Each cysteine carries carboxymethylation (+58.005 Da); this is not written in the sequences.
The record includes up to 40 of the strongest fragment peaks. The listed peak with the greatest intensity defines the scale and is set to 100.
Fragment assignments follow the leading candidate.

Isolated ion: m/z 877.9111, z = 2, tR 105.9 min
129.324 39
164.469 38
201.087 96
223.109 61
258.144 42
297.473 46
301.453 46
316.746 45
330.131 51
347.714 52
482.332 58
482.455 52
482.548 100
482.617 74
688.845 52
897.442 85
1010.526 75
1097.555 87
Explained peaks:
y7: 897.44
y8 +L: 1010.53
y9 +S: 1097.56
b2 +AE: 201.09
b3 +E: 330.13
Peptide: AEEEAQSLFVTECIK
Confidence in the match: good
PTMs: only the fixed ones
Calculated monoisotopic mass: 1753.8080 Da
Intensity explained: 36%
Bond coverage: 5 of 14
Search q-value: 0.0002
Precursor neutral mass: 1753.808 Da

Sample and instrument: Species: Homo sapiens. Digestion of the proteins employed trypsin. The instrument used was Orbitrap Fusion.